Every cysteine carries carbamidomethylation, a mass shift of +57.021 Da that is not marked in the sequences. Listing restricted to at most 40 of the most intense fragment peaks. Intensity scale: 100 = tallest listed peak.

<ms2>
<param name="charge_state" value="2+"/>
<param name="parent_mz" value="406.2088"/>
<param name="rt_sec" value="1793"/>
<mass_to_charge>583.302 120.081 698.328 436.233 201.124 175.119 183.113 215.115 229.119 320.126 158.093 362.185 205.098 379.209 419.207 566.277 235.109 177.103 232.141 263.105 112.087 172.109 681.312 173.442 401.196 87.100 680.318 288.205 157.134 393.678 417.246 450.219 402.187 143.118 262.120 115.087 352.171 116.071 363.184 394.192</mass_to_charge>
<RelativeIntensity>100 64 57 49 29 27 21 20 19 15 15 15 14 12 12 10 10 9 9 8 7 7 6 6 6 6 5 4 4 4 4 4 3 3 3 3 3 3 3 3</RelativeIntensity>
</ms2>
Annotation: 175.119 (y1), 232.141 (y2), 379.209 (y3), 436.233 (y4), 583.302 (y5), 698.328 (y6), 229.119 (b2), 158.093 (y1-NH3), 215.115 (y2-NH3), 362.185 (y3-NH3), 419.207 (y4-NH3), 566.277 (y5-NH3), 680.318 (y6-H2O), 201.124 (a2), 177.103 (internal FG-CO), 205.098 (internal FG), 235.109 (internal DF-CO), 262.120 (internal GFG), 263.105 (internal DF), 320.126 (internal DFG), 112.087 (R-NH3 immonium), 120.081 (F immonium)
Putative IDs:
  IDFGFGR	confident
Mods: none
Molecular formula: C38H54N10O10
Monoisotopic mass: 810.4024 Da
Precursor mass error: +0.7 ppm
Matched intensity: 84%
Bond coverage: 6 of 6
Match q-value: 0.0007
From protein: Putative alanine racemase (HMPREF0397_1525, D5RE90)
Protein positions: 129-135
Order not shown by the fragments: none

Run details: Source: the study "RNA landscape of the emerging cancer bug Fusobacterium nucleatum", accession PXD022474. The sample was prepared from Fusobacterium nucleatum subsp. nucleatum ATCC 23726. The study maps the RNA landscape of Fusobacterium nucleatum and tests the regulatory sRNA FoxI by proteomics. Total protein or outer membrane fractions were analysed from bacteria carrying an empty vector, a FoxI overexpression plasmid, or a plasmid expressing the mutant FoxI-3C, with a gel region of interest analysed. Conditions of this sample: strain: ATCC 23726. The peptides result from digestion with trypsin. Precursors were fragmented using HCD; instrument: Orbitrap Fusion.